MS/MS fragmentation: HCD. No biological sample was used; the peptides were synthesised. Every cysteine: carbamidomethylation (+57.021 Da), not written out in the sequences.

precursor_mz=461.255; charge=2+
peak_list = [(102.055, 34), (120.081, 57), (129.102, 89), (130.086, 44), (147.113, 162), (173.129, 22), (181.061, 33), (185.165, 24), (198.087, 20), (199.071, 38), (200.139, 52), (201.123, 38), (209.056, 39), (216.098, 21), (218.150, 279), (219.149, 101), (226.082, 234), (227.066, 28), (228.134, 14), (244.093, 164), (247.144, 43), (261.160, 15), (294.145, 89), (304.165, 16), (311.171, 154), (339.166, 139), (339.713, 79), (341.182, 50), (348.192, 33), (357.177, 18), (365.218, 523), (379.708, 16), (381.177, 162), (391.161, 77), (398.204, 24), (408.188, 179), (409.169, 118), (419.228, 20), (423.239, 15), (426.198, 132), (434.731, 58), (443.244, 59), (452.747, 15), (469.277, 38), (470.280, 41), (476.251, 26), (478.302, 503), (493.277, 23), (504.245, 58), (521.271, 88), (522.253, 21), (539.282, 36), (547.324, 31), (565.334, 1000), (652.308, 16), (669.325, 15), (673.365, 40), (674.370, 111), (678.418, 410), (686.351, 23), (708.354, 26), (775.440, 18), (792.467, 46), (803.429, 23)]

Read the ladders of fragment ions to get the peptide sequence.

The precursor at m/z 461.255 with charge 2+ has a neutral mass of 920.495 Da.

Reading the y ions from the C-terminus, with water plus a proton (19.018) as the start:
y1 147.113: +128.095 = K
y2 218.150: +71.037 = A
y3 365.218: +147.068 = F
y4 478.302: +113.084 = L/I
y5 565.334: +87.032 = S
y6 678.418: +113.084 = L/I
y7 792.467: +114.049 = N
MH+ - last y ion: 129.04 = E

b ladder (N-terminus first), start = proton (1.007):
b2 244.093: +243.086 = a gap that could be D + Q, or E + N, or G + W
b3 357.177: +113.084 = L/I

The peptide matched here is ENLSLFAK; its mass is calculated as 920.497 Da. Caveat: nothing in these steps tells L from I.

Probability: 0.99
Peak identities: 102.055 a1; 120.081 imm. F; 129.102 y1-18; 130.086 y1-17; 147.113 y1; 200.139 y2-18; 201.123 y2-17; 216.098 a2; 218.150 y2; 226.082 b2-18; 227.066 b2-17; 228.134 NL internal; 244.093 b2; 261.160 LF internal; 339.166 b3-18; 339.713 y6^2; 348.192 y3-17; 357.177 b3; 365.218 y3; 419.228 SLFA internal; 426.198 b4-18; 452.747 precursor-17^2; 478.302 y4; 539.282 b5-18; 547.324 y5-18; 565.334 y5; 678.418 y6; 686.351 b6-18; 775.440 y7-17; 792.467 y7